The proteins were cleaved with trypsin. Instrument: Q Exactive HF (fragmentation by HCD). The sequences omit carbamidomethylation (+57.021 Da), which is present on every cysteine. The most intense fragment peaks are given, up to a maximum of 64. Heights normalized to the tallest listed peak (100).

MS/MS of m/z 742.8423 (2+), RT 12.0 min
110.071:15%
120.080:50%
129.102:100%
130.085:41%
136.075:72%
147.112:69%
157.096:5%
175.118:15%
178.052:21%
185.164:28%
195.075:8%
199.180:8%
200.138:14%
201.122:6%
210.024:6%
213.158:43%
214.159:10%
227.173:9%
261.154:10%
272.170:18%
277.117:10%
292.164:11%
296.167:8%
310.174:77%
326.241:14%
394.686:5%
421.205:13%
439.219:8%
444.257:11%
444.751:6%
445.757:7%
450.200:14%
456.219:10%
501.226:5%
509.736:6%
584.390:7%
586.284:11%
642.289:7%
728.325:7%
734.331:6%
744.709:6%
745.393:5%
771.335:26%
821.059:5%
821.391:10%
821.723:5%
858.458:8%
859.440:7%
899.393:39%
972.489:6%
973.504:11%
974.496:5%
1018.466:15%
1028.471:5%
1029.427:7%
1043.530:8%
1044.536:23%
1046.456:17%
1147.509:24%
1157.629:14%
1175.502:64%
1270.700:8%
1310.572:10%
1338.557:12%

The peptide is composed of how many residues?
Residues: 11.

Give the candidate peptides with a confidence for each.
SPRDWEQFEYK
Confidence in the match: near certain

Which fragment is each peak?
147.112: y_1
310.174: y_2
439.219: y_3
586.284: y_4
456.219: b_4
642.289: b_5
771.335: b_6
899.393: b_7
450.200: b_7++
1046.456: b_8
1175.502: b_9
1338.557: b_10
129.102: y_1-H2O
130.085: y_1-NH3
292.164: y_2-H2O
421.205: y_3-H2O
1029.427: b_8-NH3
157.096: a_2
1018.466: a_8
1147.509: a_9
1310.572: a_10
734.331: p-NH3++
277.117: internal FE
120.080: imm(F)
136.075: imm(Y)

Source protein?
Nuclear mitotic apparatus protein 1 (NUMA1, Q14980), residues 112 to 122.

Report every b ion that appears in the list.
b4, b5, b6, b7, b8, b9 and b10.

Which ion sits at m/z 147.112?
Ion: y_1. m/z: 147.112. Corresponds to the last residue (K), charge 1+.

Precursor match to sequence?
Theoretical m/z = 742.8439, thus error = -2.1 ppm.